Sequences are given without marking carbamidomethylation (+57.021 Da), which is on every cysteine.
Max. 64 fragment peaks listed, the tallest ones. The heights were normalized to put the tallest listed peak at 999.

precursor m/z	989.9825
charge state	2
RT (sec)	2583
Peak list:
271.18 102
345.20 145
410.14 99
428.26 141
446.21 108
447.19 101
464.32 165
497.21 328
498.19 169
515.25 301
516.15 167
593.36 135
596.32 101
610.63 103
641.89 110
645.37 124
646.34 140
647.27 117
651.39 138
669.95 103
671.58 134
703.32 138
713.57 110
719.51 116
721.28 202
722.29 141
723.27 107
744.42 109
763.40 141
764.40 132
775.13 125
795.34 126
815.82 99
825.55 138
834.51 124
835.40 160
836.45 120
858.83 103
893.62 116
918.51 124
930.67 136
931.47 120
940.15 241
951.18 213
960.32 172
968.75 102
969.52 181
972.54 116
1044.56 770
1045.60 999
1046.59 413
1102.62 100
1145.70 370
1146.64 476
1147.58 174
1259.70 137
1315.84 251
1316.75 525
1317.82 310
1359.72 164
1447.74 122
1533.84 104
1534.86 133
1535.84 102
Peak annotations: y4 at 464.32 | y5 +E at 593.36 | y7 +GL at 763.40 | y10 +PLA at 1044.56 | y11 +T at 1145.70 | y13 +GL at 1315.84 | y15 +SM at 1533.84 | b3 +(+43.01)-SVD at 345.20 | b4 +T at 446.21 | b7 +SMG at 721.28 | b4-18 at 428.26 | b5-18 at 515.25 | b6-18 at 646.34 | b7-18 at 703.32 | y8 or b8 at 834.51
Proposed peptide: (+43.01)-SVDTSMGLTPLAGLEMGTR
Estimated probability: 0.90
Elemental formula: C81H139N23O30S2
Calculated mass: 1977.9500 Da
Matched intensity: 27%
Backbone bonds with an ion: 9 of 18
Measured neutral mass: 1977.950 Da
Order not fixed by the main ion series: S1-D3, S5-M6, P10-A12, G13-L14, M16-R19

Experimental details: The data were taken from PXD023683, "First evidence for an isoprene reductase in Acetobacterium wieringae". Sample details: organism: enrichment culture (Acetobacterium wieringae and Comamonas sp.); material: cells; medium: H2/bicarbonate minimal medium; treatment: isoprene; time: 10 days. Proteolysis: trypsin. For these measurements the instrument was Orbitrap Fusion Lumos and fragmentation was done by HCD. Expect fragment mass errors of up to 0.5 m/z.